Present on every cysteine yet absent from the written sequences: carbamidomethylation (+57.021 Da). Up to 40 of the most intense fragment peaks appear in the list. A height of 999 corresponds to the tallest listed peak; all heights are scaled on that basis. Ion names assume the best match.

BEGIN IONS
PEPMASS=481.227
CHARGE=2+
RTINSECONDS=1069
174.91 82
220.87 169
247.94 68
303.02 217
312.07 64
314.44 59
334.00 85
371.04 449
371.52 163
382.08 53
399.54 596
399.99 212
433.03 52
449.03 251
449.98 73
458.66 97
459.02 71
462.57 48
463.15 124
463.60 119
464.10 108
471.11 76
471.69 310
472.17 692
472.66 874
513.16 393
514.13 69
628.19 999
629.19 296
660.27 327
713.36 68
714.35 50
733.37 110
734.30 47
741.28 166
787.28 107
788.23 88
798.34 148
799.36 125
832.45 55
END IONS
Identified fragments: y1 +R (174.91); y2 +H (312.07); y4 +NS (513.16); y5 +D (628.19); y6 +I (741.28); y6^2 (371.04); y7 +G (798.34); y7^2 (399.54); b2 +YG (220.87); b3 +I (334.00); b4 +D (449.03); b7 +NSH (787.28); y3-17 (382.08); prec-18^2 (472.17); b4 13C (449.98); y4 13C (514.13); y5 13C (629.19)
Sequence: YGIDNSHR 99%
PTMs: none; Calculated mass: 960.4413 Da; Backbone bonds with an ion: 6 of 7; Neutral mass: 960.439 Da; Order taken from the database: N5-S6

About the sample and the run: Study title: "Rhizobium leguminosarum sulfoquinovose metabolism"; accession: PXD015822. Taxon: Rhizobium cf. leguminosarum. Whole-cell lysates in SDS buffer, acetone precipitation, urea/thiourea resuspension, TCEP reduction, chloroacetamide alkylation, overnight trypsin digestion, C18 StageTip cleanup; label-free DDA on LTQ Orbitrap Elite. Sample conditions: material: whole cell lysate; treatment: sulfoquinovose. For digestion, trypsin was used. Instrument and fragmentation method: LTQ Orbitrap Elite, CID. Fragments were measured at unit resolution, so match them within 0.5 m/z.